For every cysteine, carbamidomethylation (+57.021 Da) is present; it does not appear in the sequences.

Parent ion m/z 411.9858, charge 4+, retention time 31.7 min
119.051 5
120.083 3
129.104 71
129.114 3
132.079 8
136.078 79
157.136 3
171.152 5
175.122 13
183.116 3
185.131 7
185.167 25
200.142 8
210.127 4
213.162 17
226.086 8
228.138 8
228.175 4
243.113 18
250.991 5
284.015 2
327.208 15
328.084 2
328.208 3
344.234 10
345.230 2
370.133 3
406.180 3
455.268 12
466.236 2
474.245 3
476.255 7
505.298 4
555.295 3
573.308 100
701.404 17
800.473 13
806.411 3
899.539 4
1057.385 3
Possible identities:
1. VINQYQVVKPTAER, probability 99%
Formula: C73H121N21O22 | Monoisotopic mass: 1643.8995 Da | Error: +8.9 ppm | Taxon: Homo sapiens | Precursor neutral mass: 1643.914 Da
Peak annotations:
175.122	y_1
476.255	y_4
573.308	y_5
701.404	y_6
800.473	y_7
899.539	y_8
213.162	b_2
327.208	b_3
455.268	b_4
555.295	y_5-H2O
505.298	y_9-H2O++
185.167	a_2
200.142	internal IN-CO
228.138	internal IN
228.175	internal VK
243.113	internal NQ
406.180	internal NQY
129.114	imm(R)
136.078	imm(Y)

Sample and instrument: Sample species: Homo sapiens. Proteolysis: trypsin. Ions fragmented via HCD.